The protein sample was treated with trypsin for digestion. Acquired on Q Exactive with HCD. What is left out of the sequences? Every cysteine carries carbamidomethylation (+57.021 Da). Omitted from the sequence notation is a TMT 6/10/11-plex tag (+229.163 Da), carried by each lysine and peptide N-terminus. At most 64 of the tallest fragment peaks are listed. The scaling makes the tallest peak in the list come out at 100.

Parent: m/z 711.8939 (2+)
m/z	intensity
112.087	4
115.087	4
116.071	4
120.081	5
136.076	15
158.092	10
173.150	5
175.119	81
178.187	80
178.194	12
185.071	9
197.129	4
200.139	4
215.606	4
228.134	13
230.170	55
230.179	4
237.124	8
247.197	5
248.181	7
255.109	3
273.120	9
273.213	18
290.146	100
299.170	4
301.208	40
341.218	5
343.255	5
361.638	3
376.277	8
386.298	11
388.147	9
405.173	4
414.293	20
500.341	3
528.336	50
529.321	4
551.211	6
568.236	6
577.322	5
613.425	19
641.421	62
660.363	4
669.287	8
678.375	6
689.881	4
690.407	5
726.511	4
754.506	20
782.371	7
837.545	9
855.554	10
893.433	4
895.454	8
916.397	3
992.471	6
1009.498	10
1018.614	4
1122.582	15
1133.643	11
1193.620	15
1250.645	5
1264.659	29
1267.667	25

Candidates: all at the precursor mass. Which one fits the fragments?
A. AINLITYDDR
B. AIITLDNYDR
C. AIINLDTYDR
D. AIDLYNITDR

The answer is A, AINLITYDDR.

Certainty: 0.99
Annotation:
Imm-R-NH3 112.087
Imm-Y 136.076
y(1)-NH3 158.092
y(1) 175.119
int(IN-CO) 200.139
int(IN) 228.134
intact tag 230.170
y(2)-NH3 273.120
a(1) 273.213
y(2) 290.146
b(1) 301.208
int(INL) 341.218
a(2) 386.298
y(3)-NH3 388.147
y(3) 405.173
b(2) 414.293
a(3) 500.341
b(3) 528.336
y(4)-NH3 551.211
y(4) 568.236
a(4) 613.425
b(4) 641.421
y(5) 669.287
a(5) 726.511
b(5) 754.506
y(6) 782.371
b(6)-H2O 837.545
b(6) 855.554
y(7) 895.454
y(8)-NH3 992.471
y(8) 1009.498
b(7) 1018.614
y(9) 1122.582
b(8) 1133.643